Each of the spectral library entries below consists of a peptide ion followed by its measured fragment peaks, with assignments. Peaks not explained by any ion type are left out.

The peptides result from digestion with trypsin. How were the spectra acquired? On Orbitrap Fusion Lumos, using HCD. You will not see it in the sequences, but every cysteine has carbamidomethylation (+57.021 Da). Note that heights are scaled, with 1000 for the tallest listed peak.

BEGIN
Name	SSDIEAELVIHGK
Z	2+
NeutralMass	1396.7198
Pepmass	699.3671
peak_mz	INTENSITY	Annotation
110.0717	184	Imm-H
129.1027	301	y1-H2O
130.0867	88	y1-NH3
147.0769	128	a2
147.1133	140	y1
157.0613	115	b2-H2O
175.0719	114	b2
185.1655	87	int(LV-CO)
186.1243	98	y2-H2O
201.1240	424	int(DI-CO)
204.1349	489	y2
213.1605	79	int(LV)
215.1398	95	int(IE-CO)
229.1191	175	int(DI)
243.1349	103	int(IE)
251.1511	68	int(IH)
272.0887	512	b3-H2O
290.0994	1000	b3
323.1838	79	y3-H2O
341.1946	688	y3
358.1624	80	int(DIE)
375.1890	266	a4
403.1838	136	b4
454.2791	313	y4
532.2275	72	b5
553.3478	198	y5
666.4321	224	y6
795.4744	259	y7
866.5115	584	y8
977.5425	99	y9-H2O
995.5541	624	y9
1108.6378	92	y10
END
How sure: 0.99